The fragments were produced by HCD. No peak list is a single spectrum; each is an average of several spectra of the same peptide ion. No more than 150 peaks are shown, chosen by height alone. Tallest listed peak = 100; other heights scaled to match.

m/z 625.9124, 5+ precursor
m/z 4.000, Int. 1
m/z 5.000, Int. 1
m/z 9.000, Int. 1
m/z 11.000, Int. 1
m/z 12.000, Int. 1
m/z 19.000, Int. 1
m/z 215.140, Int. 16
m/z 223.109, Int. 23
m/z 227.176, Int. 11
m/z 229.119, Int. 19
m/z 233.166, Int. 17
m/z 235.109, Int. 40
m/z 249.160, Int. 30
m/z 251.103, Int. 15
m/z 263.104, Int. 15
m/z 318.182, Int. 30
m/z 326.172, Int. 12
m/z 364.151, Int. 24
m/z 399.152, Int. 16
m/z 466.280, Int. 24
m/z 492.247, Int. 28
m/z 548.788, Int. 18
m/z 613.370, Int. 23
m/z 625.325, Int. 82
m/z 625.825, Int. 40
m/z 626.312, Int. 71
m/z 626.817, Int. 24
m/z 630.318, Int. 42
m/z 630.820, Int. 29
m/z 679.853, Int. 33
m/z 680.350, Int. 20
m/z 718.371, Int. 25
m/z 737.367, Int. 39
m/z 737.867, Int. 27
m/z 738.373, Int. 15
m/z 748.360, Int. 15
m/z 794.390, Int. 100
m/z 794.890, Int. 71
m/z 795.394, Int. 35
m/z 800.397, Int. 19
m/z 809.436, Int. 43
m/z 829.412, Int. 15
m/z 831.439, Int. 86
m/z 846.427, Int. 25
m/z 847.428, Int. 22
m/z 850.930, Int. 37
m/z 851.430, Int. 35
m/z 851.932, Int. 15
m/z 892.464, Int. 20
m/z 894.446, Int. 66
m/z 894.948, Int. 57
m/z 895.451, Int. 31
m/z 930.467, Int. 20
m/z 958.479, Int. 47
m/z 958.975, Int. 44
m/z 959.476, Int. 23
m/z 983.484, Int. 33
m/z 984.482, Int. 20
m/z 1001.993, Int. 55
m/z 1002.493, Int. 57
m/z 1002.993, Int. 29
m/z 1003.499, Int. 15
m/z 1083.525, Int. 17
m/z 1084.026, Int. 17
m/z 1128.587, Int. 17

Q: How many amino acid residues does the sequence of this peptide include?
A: Residues: 27.

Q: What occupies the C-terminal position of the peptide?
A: That is arginine (R).

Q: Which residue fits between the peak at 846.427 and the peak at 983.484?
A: Between the peaks lies a gap of 137.057, matching histidine (H), for which the residue mass is 137.059.

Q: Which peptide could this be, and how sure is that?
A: GFIIDDSVLYSGASLNDVYLHQHDKYR
How sure: 0.99

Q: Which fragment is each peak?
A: 223.109 int(YS-CO); 227.176 int(II); 229.119 int(ID); 251.103 int(YS); 318.182 b3; 466.280 y3; 492.247 y7^2+; 548.788 y8^2+; 630.318 y9^2+; 630.820 y9^2+ iso1; 679.853 y10^2+; 680.350 y10^2+ iso1; 718.371 y5; 737.367 y11^2+; 737.867 y11^2+ iso1; 738.373 y11^2+ iso2; 748.360 b7; 794.390 y12^2+; 794.890 y12^2+ iso1; 795.394 y12^2+ iso2; 829.412 b8-H2O; 846.427 y6; 847.428 y6 iso1; 850.930 y13^2+; 851.430 y13^2+ iso1; 851.932 y13^2+ iso2; 894.446 y14^2+; 894.948 y14^2+ iso1; 895.451 y14^2+ iso2; 958.479 y16^2+; 958.975 y16^2+ iso1; 959.476 y16^2+ iso2; 983.484 y7; 984.482 y7 iso1; 1001.993 y17^2+; 1002.493 y17^2+ iso1; 1002.993 y17^2+ iso2; 1003.499 y17^2+ iso3; 1083.525 y18^2+; 1084.026 y18^2+ iso1

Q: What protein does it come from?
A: CDP-diacylglycerol--serine O-phosphatidyltransferase PssA (pssA, P23830), residues 141 to 167.

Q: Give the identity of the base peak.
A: m/z 794.390, ion y12^2+, the last 12 residues (NDVYLHQHDKYR), charge 2+.

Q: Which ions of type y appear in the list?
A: y3, y5, y6, y7, y8, y9, y10, y11, y12, y13, y14, y16, y17 and y18.